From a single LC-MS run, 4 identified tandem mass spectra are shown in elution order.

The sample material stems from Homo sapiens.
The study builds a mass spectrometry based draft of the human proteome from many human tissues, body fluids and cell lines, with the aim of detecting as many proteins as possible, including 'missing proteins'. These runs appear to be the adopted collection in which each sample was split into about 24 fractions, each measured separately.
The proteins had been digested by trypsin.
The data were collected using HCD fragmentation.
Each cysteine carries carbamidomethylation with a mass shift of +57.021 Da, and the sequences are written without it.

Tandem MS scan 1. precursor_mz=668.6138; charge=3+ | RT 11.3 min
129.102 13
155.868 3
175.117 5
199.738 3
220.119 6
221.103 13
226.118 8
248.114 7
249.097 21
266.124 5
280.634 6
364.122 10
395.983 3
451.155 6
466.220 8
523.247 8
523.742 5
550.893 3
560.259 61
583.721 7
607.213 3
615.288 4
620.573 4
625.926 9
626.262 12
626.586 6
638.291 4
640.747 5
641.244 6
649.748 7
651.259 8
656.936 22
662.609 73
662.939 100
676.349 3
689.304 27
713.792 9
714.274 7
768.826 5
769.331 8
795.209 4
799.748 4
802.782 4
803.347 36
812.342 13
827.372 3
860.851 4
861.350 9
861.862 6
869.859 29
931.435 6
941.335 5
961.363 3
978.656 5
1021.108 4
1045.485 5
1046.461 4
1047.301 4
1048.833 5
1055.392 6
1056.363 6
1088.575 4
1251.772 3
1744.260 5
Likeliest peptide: QHN[Deamidated]SCTTENKNEPCGAR
Est. probability: 0.99
Bonds covered: 11 of 16
Source protein: Integrin alpha-1 (ITGA1, P56199)
Assignments:
175.117	y(1)
248.114	b(2)-H2O
249.097	b(2)-NH3
266.124	b(2)
280.634	y(5)++
364.122	b(3)-NH3
451.155	b(4)-NH3
466.220	y(8)++
523.247	y(9)++
560.259	y(5)
625.926	y(16)+++
626.262	y(16)+++ isotope
638.291	y(11)++
649.748	b(11)-NH3++
662.609	prec-H2O+++
662.939	prec-NH3+++
689.304	y(6)
713.792	b(12)-H2O++
714.274	b(12)-NH3++
768.826	y(13)++
769.331	y(13)++ isotope
803.347	y(7)
812.342	y(14)++
860.851	y(15)-H2O++
861.350	y(15)-NH3++
869.859	y(15)++
931.435	y(8)
941.335	b(8)-H2O
1045.485	y(9)
1055.392	b(9)-H2O
1056.363	b(9)-NH3

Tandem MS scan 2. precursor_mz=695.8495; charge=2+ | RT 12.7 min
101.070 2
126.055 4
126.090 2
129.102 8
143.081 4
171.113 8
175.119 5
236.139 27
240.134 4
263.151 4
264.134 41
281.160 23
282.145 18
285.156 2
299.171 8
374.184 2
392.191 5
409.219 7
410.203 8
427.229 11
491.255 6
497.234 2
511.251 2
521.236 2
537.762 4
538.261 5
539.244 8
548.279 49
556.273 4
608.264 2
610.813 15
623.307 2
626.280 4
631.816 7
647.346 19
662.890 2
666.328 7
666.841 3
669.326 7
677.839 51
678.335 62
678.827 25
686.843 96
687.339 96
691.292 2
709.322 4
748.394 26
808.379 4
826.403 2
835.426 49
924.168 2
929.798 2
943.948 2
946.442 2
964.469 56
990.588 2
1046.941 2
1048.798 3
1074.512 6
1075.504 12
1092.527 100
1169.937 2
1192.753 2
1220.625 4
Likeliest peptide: [Acetyl]-QKQESTVGGGTTR
Est. probability: 0.99
Bonds covered: 9 of 12
Source protein: Collagen alpha-1(XIV) chain (COL14A1, Q05707)
Assignments:
101.070	immonium Q
143.081	a(1)
175.119	y(1)
281.160	b(2)-H2O
282.145	b(2)-NH3
299.171	b(2)
409.219	b(3)-H2O
410.203	b(3)-NH3
427.229	b(3)
491.255	y(5)
537.762	y(11)-H2O++
538.261	b(4)-H2O
539.244	b(4)-NH3
548.279	y(6)
556.273	b(4)
610.813	y(12)++
626.280	b(5)-NH3
647.346	y(7)
686.843	prec-H2O++
687.339	prec-NH3++
748.394	y(8)
835.426	y(9)
964.469	y(10)
1074.512	y(11)-H2O
1075.504	y(11)-NH3
1092.527	y(11)
1220.625	y(12)

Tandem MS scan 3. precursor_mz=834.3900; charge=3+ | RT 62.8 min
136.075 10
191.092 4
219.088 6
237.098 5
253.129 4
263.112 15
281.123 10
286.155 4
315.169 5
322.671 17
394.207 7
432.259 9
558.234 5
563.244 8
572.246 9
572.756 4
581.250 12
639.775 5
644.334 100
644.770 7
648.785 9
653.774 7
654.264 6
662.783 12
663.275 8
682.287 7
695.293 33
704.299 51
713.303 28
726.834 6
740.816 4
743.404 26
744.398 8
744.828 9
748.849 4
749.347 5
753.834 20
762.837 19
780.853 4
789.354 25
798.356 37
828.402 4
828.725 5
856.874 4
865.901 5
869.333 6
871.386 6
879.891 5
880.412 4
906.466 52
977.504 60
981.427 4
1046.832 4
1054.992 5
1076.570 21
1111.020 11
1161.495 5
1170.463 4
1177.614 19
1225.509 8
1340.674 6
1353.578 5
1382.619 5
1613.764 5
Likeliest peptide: [Acetyl]-THIQDNHDGTYTVAYVPDVTGR
Est. probability: 0.99
Bonds covered: 11 of 21
Source protein: Filamin-A (FLNA, P21333)
Assignments:
136.075	immonium Y
253.129	a(2)
263.112	b(2)-H2O
281.123	b(2)
322.671	y(6)++
394.207	b(3)
432.259	y(4)
572.246	b(10)-H2O++
581.250	b(10)++
644.334	y(6)
653.774	b(11)-H2O++
654.264	b(11)-NH3++
662.783	b(11)++
704.299	b(12)-H2O++
713.303	b(12)++
743.404	y(7)
753.834	b(13)-H2O++
762.837	b(13)++
789.354	b(14)-H2O++
798.356	b(14)++
828.402	prec-H2O+++
828.725	prec-NH3+++
879.891	b(15)++
906.466	y(8)
977.504	y(9)
1076.570	y(10)
1111.020	y(20)++
1161.495	b(10)
1177.614	y(11)
1340.674	y(12)
1613.764	y(15)

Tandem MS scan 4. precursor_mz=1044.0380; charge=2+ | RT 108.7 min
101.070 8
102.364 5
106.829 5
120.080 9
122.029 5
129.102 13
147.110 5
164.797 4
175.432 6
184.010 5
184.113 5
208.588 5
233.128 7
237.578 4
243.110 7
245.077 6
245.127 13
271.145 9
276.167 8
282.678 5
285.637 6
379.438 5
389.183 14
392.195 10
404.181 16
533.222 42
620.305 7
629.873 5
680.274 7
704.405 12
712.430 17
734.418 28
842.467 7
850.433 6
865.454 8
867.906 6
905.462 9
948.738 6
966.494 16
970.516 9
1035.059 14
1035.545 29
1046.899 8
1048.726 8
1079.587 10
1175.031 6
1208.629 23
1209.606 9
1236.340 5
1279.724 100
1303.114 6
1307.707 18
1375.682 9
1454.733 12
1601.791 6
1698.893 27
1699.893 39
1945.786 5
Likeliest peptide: [Acetyl]-AFQPFFVELTMPYSVIR
Est. probability: 0.90
Bonds covered: 7 of 16
Assignments:
101.070	immonium Q
120.080	immonium F
233.128	a(2)
243.110	b(2)-H2O
389.183	b(3)
392.195	internal PFF
620.305	internal PFFVE
734.418	y(6)
865.454	y(7)
905.462	y(15)-NH3++
966.494	y(8)
1079.587	y(9)
1208.629	y(10)
1307.707	y(11)
1698.893	y(14)
1699.893	y(14) isotope